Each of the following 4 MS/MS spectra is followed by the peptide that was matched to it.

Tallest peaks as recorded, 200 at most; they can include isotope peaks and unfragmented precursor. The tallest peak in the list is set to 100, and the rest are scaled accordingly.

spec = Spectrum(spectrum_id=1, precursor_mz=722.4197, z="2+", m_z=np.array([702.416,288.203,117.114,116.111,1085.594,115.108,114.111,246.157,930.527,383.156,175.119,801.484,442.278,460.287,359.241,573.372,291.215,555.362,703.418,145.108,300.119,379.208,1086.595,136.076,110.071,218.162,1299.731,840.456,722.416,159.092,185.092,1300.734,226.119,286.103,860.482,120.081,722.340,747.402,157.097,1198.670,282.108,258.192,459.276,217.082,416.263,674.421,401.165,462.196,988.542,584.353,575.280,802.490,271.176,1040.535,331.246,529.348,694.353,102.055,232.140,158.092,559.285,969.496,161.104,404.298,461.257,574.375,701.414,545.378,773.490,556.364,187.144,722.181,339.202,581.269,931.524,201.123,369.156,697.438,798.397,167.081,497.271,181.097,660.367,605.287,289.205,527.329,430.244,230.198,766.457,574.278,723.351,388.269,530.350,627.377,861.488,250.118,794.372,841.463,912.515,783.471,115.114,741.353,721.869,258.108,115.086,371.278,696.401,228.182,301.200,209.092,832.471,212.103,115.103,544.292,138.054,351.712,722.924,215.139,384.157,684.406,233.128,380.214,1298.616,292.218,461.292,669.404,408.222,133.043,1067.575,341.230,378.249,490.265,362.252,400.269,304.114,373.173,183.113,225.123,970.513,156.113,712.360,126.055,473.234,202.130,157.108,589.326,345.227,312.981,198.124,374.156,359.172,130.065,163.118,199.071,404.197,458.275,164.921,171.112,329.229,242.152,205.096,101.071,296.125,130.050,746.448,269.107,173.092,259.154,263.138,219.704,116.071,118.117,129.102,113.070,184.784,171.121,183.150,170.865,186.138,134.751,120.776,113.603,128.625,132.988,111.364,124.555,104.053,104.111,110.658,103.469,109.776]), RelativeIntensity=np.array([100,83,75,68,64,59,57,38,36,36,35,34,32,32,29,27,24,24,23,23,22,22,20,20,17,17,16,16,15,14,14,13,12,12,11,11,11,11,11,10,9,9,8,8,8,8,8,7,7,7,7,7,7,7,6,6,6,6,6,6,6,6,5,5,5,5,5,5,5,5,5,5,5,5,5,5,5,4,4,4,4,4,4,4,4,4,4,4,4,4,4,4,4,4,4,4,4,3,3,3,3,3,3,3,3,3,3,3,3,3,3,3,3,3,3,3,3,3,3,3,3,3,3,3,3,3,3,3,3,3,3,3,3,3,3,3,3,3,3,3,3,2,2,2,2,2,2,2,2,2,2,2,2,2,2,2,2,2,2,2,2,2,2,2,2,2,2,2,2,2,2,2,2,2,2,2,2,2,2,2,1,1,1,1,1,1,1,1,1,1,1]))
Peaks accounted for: 101.071 [imm Q]; 114.111 [reporter]; 115.103 [reporter]; 115.108 [reporter]; 115.114 [reporter]; 116.111 [reporter]; 117.114 [reporter]; 118.117 [reporter isotope]; 145.108 [tag ion]; 157.108 [y1-H2O]; 158.092 [y1-NH3]; 175.119 [y1]; 218.162 [a1]; 246.157 [b1]; 271.176 [y2-NH3]; 288.203 [y2]; 289.205 [y2 isotope]; 331.246 [a2]; 339.202 [int LPQ]; 341.230 [b2-H2O]; 359.241 [b2]; 373.173 [int AVSD]; 473.234 [y4-NH3]; 490.265 [y4]; 497.271 [int PQLSA]; 584.353 [b4]; 589.326 [y5]; 660.367 [y6]; 697.438 [b5]; 722.416 [prec++]; 722.924 [prec++ isotope]; 747.402 [y7]; 766.457 [b6-H2O]; 860.482 [y8]; 861.488 [y8 isotope]; 988.542 [y9]; 1067.575 [y10-H2O]; 1085.594 [y10]; 1086.595 [y10 isotope]; 1198.670 [y11]
Candidate sequences:
* (+144.10)-TLPQLSAVSDIR, probability 0.99
Explained intensity: 41%
Cleavages seen: 10 of 11
Observed mass: 1442.825 Da
Residues whose order the peaks leave open: S9-D10

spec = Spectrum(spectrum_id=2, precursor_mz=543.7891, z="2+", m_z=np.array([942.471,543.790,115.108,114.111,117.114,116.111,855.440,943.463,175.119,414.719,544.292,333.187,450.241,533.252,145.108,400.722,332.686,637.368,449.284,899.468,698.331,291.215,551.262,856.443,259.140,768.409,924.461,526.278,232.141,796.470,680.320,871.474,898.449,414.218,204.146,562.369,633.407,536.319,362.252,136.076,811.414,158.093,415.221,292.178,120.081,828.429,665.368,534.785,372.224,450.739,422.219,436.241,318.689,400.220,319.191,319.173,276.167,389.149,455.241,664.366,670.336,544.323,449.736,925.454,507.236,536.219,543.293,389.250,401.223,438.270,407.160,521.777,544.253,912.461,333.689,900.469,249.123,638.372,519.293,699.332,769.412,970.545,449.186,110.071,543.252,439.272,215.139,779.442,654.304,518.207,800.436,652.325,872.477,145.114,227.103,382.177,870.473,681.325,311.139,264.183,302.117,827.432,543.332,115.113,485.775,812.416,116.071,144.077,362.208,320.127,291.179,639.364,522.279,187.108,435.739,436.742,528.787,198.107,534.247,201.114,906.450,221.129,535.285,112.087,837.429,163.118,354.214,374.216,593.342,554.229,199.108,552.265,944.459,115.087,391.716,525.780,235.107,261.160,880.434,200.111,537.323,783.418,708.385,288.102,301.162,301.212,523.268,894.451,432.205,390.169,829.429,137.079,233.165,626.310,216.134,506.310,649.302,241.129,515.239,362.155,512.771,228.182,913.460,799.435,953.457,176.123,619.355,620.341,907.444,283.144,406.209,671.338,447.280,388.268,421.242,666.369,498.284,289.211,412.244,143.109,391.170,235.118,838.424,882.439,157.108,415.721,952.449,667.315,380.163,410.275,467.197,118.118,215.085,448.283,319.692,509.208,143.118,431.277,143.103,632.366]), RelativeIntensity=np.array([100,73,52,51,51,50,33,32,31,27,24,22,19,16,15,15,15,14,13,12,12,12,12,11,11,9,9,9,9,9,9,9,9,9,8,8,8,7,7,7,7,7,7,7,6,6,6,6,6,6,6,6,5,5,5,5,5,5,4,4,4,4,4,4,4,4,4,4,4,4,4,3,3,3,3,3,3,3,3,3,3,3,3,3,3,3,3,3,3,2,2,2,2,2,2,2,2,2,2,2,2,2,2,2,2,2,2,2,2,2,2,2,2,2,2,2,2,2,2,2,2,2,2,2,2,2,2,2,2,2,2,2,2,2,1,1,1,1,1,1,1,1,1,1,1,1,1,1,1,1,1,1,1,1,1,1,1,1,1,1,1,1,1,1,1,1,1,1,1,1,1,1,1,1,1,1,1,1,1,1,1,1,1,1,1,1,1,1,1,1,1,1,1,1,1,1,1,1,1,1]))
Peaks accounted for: 112.087 [imm R-NH3]; 114.111 [reporter]; 115.108 [reporter]; 115.113 [reporter]; 116.111 [reporter]; 117.114 [reporter]; 118.118 [reporter isotope]; 120.081 [imm F]; 145.108 [tag ion]; 157.108 [y1-H2O]; 158.093 [y1-NH3]; 175.119 [y1]; 176.123 [y1 isotope]; 204.146 [a1]; 232.141 [b1]; 259.140 [y2-NH3]; 276.167 [y2]; 291.179 [a2]; 301.162 [b2-H2O]; 302.117 [int SMT-H2O]; 319.173 [b2]; 320.127 [int SMT]; 362.155 [int MTF-H2O]; 362.208 [int TFL]; 372.224 [y3-NH3]; 380.163 [int MTF]; 389.250 [y3]; 422.219 [a3]; 432.205 [b3-H2O]; 467.197 [int SMTF]; 519.293 [y4-NH3]; 523.268 [a4]; 533.252 [b4-H2O]; 534.785 [prec-H2O++]; 535.285 [prec-H2O++ isotope]; 536.319 [y4]; 537.323 [y4 isotope]; 543.790 [prec++]; 544.292 [prec++ isotope]; 551.262 [b4]; 552.265 [b4 isotope]; 619.355 [y5-H2O]; 620.341 [y5-NH3]; 637.368 [y5]; 638.372 [y5 isotope]; 670.336 [a5]; 671.338 [a5 isotope]; 680.320 [b5-H2O]; 681.325 [b5-H2O isotope]; 698.331 [b5]; 699.332 [b5 isotope]; 768.409 [y6]; 769.412 [y6 isotope]; 783.418 [a6]; 811.414 [b6]; 812.416 [b6 isotope]; 837.429 [y7-H2O]; 855.440 [y7]; 856.443 [y7 isotope]; 894.451 [b7-H2O]; 912.461 [b7]; 913.460 [b7 isotope]
Candidate sequences:
* (+144.10)-SSMTFLTR, probability 0.99
Explained intensity: 50%
Cleavages seen: 7 of 7
Observed mass: 1085.564 Da
Residues whose order the peaks leave open: none

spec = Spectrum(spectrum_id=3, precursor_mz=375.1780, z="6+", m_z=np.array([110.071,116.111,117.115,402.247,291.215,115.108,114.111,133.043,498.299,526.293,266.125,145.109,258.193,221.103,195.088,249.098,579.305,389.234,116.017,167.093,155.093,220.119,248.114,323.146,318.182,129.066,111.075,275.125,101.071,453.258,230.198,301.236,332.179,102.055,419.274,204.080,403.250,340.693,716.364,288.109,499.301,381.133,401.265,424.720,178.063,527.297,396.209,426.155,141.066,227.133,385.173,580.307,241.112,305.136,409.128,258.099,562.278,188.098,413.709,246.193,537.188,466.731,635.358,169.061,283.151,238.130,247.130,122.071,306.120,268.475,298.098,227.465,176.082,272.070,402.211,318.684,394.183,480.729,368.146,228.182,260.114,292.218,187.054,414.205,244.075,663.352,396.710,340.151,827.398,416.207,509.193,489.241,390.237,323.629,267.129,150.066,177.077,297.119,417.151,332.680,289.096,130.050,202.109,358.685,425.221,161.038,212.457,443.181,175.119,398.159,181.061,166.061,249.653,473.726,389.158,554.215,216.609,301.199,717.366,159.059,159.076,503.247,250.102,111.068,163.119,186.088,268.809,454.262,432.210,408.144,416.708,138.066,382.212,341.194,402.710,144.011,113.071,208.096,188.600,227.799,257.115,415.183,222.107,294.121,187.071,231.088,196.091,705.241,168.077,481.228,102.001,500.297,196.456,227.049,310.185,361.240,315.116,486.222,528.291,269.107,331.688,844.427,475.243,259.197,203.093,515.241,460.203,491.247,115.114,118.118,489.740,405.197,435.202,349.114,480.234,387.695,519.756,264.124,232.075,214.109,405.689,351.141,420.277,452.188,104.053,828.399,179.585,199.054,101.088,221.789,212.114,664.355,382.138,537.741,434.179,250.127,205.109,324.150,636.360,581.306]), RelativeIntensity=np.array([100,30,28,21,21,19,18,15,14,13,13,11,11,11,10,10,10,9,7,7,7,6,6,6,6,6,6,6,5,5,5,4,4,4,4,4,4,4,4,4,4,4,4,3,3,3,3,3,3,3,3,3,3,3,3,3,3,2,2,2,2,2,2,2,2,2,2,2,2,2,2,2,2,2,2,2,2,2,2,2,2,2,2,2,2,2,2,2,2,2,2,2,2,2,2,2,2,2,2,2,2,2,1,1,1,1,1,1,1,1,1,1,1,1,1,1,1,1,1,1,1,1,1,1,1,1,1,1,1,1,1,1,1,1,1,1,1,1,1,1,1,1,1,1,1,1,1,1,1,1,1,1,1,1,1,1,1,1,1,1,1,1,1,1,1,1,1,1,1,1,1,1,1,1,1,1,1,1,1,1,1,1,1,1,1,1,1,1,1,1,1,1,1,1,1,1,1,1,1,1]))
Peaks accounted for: 101.071 [imm Q]; 102.055 [imm E]; 104.053 [imm M]; 110.071 [imm H]; 111.075 [imm H isotope]; 114.111 [reporter]; 115.108 [reporter]; 115.114 [reporter]; 116.111 [reporter]; 117.115 [reporter]; 118.118 [reporter isotope]; 129.066 [int AG]; 133.043 [imm C(cam)]; 145.109 [tag ion]; 159.076 [int GE-CO]; 167.093 [int GH-CO]; 169.061 [int GE-H2O]; 186.088 [int QG]; 187.071 [int GE]; 195.088 [int GH]; 196.091 [int GH isotope]; 204.080 [int C(+57.02)A-CO]; 221.789 [b4+++]; 230.198 [a1]; 232.075 [int C(+57.02)A]; 238.130 [int HQ-CO]; 241.112 [int MH-CO]; 247.130 [int HH-CO]; 258.193 [b1]; 259.197 [b1 isotope]; 266.125 [int HQ]; 267.129 [int HQ isotope]; 269.107 [int MH]; 275.125 [int HH]; 289.096 [int C(+57.02)Q]; 291.215 [y1]; 292.218 [y1 isotope]; 298.098 [int HC(+57.02)]; 323.146 [int HQG]; 324.150 [int HQG isotope]; 332.179 [b4++]; 332.680 [b4++ isotope]; 358.685 [y4++]; 361.240 [a2]; 387.695 [b5-NH3++]; 389.234 [b2]; 390.237 [b2 isotope]; 394.183 [int AGHQ]; 396.209 [b5++]; 396.710 [b5++ isotope]; 401.265 [y2-H2O]; 402.247 [y2-NH3]; 403.250 [y2-NH3 isotope]; 414.205 [y5-NH3++]; 416.207 [b6-NH3++]; 416.708 [b6-NH3++ isotope]; 419.274 [y2]; 420.277 [y2 isotope]; 424.720 [b6++]; 425.221 [b6++ isotope]; 426.155 [int QHC(+57.02)]; 452.188 [int HQGE]; 460.203 [int HHQG]; 480.234 [b7-H2O++]; 480.729 [b7-NH3++]; 481.228 [b7-NH3++ isotope]; 489.241 [b7++]; 489.740 [b7++ isotope]; 491.247 [y6++]; 498.299 [a3]; 499.301 [a3 isotope]; 519.756 [y7++]; 526.293 [b3]; 527.297 [b3 isotope]; 554.215 [int QHC(+57.02)Q]; 562.278 [y3-NH3]; 579.305 [y3]; 580.307 [y3 isotope]; 581.306 [y3 2nd isotope]; 635.358 [a4]; 636.360 [a4 isotope]; 663.352 [b4]; 664.355 [b4 isotope]; 716.364 [y4]; 717.366 [y4 isotope]; 827.398 [y5-NH3]; 828.399 [y5-NH3 isotope]; 844.427 [y5]
Candidate sequences:
* (+144.10)-LMHHQGEC(+57.02)AGHQHC(+57.02)QK(+144.10), probability 0.99
Explained intensity: 70%
Cleavages seen: 14 of 15
Observed mass: 2245.024 Da
Residues whose order the peaks leave open: C8-A9

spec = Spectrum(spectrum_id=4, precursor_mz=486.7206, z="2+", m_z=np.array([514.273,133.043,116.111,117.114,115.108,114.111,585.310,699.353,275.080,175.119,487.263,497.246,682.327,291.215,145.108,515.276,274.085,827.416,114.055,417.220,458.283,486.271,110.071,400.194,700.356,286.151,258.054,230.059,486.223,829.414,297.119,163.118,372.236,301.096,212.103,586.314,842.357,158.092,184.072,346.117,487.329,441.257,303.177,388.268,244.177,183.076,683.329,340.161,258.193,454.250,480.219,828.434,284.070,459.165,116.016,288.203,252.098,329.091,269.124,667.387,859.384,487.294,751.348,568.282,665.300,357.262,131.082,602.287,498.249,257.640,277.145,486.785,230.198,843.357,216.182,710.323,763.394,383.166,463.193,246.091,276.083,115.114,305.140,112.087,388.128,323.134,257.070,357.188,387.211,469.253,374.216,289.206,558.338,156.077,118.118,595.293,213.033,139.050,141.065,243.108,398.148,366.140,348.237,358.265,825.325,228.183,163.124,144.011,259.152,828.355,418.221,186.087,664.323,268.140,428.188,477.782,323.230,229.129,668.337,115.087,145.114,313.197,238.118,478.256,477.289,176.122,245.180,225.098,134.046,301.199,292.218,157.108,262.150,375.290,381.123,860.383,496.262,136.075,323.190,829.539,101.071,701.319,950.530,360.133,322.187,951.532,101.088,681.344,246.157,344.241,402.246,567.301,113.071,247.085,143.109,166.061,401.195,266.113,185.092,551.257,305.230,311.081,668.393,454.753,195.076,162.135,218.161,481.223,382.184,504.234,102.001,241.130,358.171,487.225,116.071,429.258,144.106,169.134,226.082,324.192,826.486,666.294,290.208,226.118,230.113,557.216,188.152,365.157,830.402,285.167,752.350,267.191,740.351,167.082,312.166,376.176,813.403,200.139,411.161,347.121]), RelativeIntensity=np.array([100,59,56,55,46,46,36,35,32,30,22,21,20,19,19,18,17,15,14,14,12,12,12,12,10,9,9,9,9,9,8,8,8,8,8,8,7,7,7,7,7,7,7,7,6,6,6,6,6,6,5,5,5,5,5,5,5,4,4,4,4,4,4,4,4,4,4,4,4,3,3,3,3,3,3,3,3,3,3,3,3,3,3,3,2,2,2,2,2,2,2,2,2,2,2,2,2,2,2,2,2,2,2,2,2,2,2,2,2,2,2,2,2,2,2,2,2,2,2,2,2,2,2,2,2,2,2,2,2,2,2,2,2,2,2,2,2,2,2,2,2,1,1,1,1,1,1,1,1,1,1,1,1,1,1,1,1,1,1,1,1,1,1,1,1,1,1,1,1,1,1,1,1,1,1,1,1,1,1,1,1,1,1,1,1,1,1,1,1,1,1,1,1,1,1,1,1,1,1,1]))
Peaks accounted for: 101.071 [imm Q]; 112.087 [imm R-NH3]; 114.111 [reporter]; 115.108 [reporter]; 115.114 [reporter]; 116.111 [reporter]; 117.114 [reporter]; 118.118 [reporter isotope]; 133.043 [imm C(cam)]; 134.046 [imm C(cam) isotope]; 157.108 [y1-H2O]; 158.092 [y1-NH3]; 175.119 [y1]; 176.122 [y1 isotope]; 186.087 [int NA]; 212.103 [int PN]; 243.108 [int NQ]; 246.091 [a2]; 247.085 [int C(+57.02)N-CO]; 257.640 [y4++]; 274.085 [b2]; 275.080 [int C(+57.02)N]; 276.083 [int C(+57.02)N isotope]; 285.167 [y2-H2O]; 286.151 [y2-NH3]; 303.177 [y2]; 340.161 [int PNQ]; 346.117 [int C(+57.02)NA]; 347.121 [int C(+57.02)NA isotope]; 360.133 [a3]; 388.128 [b3]; 400.194 [y3-NH3]; 401.195 [y3-NH3 isotope]; 417.220 [y3]; 418.221 [y3 isotope]; 459.165 [b4]; 496.262 [y4-H2O]; 497.246 [y4-NH3]; 498.249 [y4-NH3 isotope]; 514.273 [y4]; 515.276 [y4 isotope]; 568.282 [y5-NH3]; 585.310 [y5]; 586.314 [y5 isotope]; 682.327 [y6-NH3]; 683.329 [y6-NH3 isotope]; 699.353 [y6]; 700.356 [y6 isotope]; 842.357 [y7-NH3]; 843.357 [y7-NH3 isotope]; 859.384 [y7]; 860.383 [y7 isotope]
Candidate sequences:
* (+42.01)-AC(+57.02)NAPNQR, probability 0.99
Explained intensity: 60%
Cleavages seen: 7 of 7
Observed mass: 971.427 Da
Residues whose order the peaks leave open: none

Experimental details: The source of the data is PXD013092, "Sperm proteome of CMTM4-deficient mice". The material is from Mus musculus. Conditions of this sample: material: sperm; itraq mix: Cmtm4 knockout and wild type. Enzymatic digestion was performed using trypsin. Mass spectrometer: Q Exactive.